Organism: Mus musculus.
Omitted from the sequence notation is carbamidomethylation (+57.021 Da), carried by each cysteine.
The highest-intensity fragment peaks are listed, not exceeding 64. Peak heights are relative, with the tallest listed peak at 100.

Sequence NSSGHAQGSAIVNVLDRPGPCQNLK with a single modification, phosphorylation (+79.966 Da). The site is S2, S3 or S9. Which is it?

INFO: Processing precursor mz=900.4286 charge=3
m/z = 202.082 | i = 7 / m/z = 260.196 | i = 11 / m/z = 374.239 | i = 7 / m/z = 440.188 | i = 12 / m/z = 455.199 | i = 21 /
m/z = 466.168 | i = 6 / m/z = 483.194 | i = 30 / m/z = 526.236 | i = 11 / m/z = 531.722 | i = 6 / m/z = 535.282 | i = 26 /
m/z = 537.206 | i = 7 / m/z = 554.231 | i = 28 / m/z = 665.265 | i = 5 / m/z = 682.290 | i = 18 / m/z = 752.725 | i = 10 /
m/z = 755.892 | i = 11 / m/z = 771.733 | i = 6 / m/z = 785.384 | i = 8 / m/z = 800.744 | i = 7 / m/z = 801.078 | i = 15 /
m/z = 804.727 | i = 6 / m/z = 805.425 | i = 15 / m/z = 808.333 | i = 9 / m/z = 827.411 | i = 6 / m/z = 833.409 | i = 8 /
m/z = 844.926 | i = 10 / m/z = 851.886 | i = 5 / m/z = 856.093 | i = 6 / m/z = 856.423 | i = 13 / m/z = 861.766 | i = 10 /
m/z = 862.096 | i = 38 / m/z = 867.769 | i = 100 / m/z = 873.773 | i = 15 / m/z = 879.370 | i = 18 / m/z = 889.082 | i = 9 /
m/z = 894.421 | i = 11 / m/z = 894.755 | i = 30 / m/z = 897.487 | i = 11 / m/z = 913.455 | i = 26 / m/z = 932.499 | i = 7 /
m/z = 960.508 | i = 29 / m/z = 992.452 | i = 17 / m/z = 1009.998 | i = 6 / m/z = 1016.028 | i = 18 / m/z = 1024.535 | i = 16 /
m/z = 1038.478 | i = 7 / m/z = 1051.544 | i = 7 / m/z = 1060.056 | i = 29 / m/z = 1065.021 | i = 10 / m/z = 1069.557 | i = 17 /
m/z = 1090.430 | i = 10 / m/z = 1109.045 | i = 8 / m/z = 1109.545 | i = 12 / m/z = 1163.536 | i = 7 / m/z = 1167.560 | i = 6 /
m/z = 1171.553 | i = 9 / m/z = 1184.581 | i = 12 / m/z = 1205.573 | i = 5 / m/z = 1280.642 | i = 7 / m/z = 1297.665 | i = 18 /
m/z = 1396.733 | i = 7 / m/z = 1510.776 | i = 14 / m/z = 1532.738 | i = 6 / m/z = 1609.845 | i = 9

There is a fit between b5 at 483.194, b6 at 554.231 and b7 at 682.290 and S9, and none between b5 at 483.194, b6 at 554.231 and b7 at 682.290 and S3. Judged by b5 at 483.194, b6 at 554.231 and b7 at 682.290, the fit is to S9 and not to S2. The site of modification is S9; the peptide is NSSGHAQGS(+79.97)AIVNVLDRPGPCQNLK.

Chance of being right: 99%
Fragment assignments:
202.082	b2
260.196	y2
374.239	y3
440.188	b10-H3PO4++
455.199	a5
466.168	b5-NH3
483.194	b5
526.236	a6
535.282	y9++
537.206	b6-NH3
554.231	b6
665.265	b7-NH3
682.290	b7
755.892	y13++
805.425	y14++
808.333	b9-H3PO4
833.409	y23+++
844.926	b17-H3PO4++
867.769	precursor-H3PO4+++
879.370	b10-H3PO4
894.421	precursor-H2O+++
894.755	precursor-NH3+++
897.487	y16++
913.455	y8
960.508	y18-H3PO4++
992.452	b11-H3PO4
1024.535	y19-H3PO4++
1060.056	y20-H3PO4++
1065.021	y19-NH3++
1069.557	y9
1090.430	b11
1109.045	y20++
1109.545	y20++ isotope
1167.560	y10-NH3
1171.553	b23-H3PO4++
1184.581	y10
1205.573	b13-H3PO4
1280.642	y11-NH3
1297.665	y11
1396.733	y12
1510.776	y13
1532.738	b16-H3PO4
1609.845	y14